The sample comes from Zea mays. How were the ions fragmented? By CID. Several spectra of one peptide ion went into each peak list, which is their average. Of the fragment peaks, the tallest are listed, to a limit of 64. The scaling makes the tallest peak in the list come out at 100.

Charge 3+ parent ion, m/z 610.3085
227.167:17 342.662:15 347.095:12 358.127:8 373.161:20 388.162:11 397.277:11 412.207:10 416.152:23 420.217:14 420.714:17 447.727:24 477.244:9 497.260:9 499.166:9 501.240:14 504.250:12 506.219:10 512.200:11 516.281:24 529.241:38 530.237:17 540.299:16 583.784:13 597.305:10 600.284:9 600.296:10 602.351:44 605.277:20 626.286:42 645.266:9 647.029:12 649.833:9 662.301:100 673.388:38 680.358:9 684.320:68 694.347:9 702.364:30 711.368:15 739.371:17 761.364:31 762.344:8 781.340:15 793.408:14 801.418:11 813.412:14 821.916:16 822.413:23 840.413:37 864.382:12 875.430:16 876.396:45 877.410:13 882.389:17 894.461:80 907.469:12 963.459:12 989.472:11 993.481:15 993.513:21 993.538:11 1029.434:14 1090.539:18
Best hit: PSAC[Carbamidomethyl]LPITIDVGTNNEK
Match confidence: 99%
Not ruled out: none in contention
Fragment annotation:
mz,ion
605.28,y5
662.30,y6
761.36,y7
876.40,y8
989.47,y9
1090.54,y10
416.15,b4
529.24,b5
626.29,b6
739.37,b7
840.41,b8
373.16,y3-NH3
645.27,y6-NH3
822.41,b8-H2O
388.16,a4
501.24,a5
711.37,a7
358.13,int(NNE)
540.30,int(PITID)
530.24,b5 iso1
877.41,y8 iso1